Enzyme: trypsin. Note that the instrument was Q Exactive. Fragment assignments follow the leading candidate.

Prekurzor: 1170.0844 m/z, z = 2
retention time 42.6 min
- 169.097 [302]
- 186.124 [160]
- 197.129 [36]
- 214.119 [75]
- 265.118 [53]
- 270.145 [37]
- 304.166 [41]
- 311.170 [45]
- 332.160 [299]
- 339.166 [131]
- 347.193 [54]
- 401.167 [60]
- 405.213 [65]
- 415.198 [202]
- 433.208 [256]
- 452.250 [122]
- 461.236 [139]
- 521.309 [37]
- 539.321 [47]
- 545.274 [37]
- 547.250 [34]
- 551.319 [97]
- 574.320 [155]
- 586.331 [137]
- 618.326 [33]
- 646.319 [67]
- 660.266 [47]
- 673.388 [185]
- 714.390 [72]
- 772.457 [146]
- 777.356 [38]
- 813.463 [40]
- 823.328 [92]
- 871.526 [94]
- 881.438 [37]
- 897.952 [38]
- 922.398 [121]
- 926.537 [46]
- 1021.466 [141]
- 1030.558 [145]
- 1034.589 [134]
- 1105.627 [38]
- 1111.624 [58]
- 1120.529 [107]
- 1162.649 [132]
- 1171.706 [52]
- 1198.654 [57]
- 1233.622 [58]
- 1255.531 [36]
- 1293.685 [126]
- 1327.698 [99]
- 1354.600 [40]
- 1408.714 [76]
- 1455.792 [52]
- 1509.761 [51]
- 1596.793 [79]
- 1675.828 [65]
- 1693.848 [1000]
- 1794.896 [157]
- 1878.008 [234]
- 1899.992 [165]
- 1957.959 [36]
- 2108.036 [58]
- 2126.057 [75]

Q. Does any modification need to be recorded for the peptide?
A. No, nothing to report.

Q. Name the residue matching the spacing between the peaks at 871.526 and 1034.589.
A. gap=163.063; residue=tyrosine (Y); residue mass=163.063

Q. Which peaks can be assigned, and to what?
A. 347.193: y3 +AEK, 461.236: y4 +N, 574.320: y5 +I, 673.388: y6 +V, 772.457: y7 +V, 871.526: y8 +V, 1034.589: y9 +Y, 1105.627: y10 +A, 1162.649: y11 +G, 1293.685: y12 +M, 1408.714: y13 +D, 1509.761: y14 +T, 1596.793: y15 +S, 1693.848: y16 +P, 1794.896: y17 +T, 897.952: y17++, 1957.959: y18 +Y, 2126.057: y20 +PA, 214.119: b2 +NV, 311.170: b3 +P, 545.274: b5 +AY, 646.319: b6 +T, 1675.828: y16-H2O, 2108.036: y20-H2O, 186.124: a2, 618.326: a6, 169.097: internal PA, 197.129: internal VP, 265.118: internal YT, 332.160: internal PAY, 401.167: internal PSTD, 433.208: internal PAYT

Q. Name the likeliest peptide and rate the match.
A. NVPAYTPSTDMGAYVVVINAEK
Probability correct: 0.99
Alternatives: none close

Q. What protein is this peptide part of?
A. Large ribosomal subunit protein uL13c (LOC112276834, A0A2K1IH94, Physcomitrium patens), residues 128 to 149.

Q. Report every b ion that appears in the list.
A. b2, b3, b5 and b6.

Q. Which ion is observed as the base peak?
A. m/z 1693.848 represents y16, namely the last 16 residues (PSTDMGAYVVVINAEK), charge 1+.